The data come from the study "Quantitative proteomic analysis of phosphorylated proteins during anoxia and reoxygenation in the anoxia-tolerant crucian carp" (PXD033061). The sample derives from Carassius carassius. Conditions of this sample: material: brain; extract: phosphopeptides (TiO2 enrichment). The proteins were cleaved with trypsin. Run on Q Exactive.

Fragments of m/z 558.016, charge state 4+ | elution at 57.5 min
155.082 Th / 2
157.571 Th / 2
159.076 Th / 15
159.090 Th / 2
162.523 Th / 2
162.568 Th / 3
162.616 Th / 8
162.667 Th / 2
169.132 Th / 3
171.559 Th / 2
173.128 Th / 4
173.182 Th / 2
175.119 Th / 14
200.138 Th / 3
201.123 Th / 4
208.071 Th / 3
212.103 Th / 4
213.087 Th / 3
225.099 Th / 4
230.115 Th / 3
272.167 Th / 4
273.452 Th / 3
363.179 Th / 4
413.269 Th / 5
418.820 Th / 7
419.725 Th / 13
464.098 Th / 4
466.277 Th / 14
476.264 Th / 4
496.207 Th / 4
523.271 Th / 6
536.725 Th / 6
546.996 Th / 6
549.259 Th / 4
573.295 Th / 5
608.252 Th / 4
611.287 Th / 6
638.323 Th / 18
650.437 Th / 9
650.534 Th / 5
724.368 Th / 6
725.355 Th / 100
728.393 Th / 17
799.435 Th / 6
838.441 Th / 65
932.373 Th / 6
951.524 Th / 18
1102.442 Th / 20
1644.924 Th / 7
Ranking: {"SATDSHDFTQTSILSGDYKR": 0.90}
Elemental formula: C94H145N27O36
Matched intensity: 63%
Cleavages seen: 7 of 19
From protein: Neurofilament medium polypeptide-like (LOC113064186, A0A6P6M1L2)
Marked peaks: 175.12 y(1) | 466.28 y(3) | 638.32 y(5) | 725.36 y(6) | 363.18 y(6)^2 | 838.44 y(7) | 419.73 y(7)^2 | 951.52 y(8) | 476.26 y(8)^2 | 159.08 b(2) | 536.73 b(10)-18^2 | 173.13 int SI-28 | 201.12 int SI | 212.10 int TQ-18 | 225.10 int SH | 230.12 int TQ